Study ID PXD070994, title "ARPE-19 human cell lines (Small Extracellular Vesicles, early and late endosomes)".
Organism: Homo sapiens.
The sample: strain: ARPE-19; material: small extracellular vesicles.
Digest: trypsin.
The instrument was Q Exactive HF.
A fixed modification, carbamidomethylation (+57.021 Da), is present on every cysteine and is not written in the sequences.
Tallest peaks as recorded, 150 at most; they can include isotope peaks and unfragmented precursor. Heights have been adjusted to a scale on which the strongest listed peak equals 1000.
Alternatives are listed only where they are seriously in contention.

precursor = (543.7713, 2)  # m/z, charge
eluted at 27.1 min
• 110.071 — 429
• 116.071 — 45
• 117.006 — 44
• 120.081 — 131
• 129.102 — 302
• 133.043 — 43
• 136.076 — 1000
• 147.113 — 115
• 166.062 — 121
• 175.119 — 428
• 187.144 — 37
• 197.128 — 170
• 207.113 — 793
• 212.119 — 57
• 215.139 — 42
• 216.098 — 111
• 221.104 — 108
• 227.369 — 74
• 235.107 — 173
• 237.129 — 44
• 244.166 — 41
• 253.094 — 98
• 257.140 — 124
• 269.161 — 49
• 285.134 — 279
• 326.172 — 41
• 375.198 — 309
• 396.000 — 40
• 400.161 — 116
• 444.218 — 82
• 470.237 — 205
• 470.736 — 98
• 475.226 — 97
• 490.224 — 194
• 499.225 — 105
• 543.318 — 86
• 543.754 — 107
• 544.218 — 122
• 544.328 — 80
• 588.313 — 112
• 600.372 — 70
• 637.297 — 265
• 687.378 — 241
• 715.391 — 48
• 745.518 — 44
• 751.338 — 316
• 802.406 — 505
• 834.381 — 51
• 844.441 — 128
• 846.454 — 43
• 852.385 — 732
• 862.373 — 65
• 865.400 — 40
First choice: FHDVLGNER
Probability correct: 0.99
Modifications: none; Chemical formula: C47H71N15O15; Cleavages seen: 6 of 8; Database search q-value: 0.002; Source protein: Transmembrane glycoprotein NMB (GPNMB, Q14956); Taxon: Homo sapiens
Fragment matches: 110.071 is H immonium; 120.081 is F immonium; 175.119 is y1; 257.140 is a2; 285.134 is b2; 400.161 is b3; 470.237 is y8²⁺; 470.736 is y8²⁺ 13C; 475.226 is y4; 499.225 is b4; 588.313 is y5; 687.378 is y6; 802.406 is y7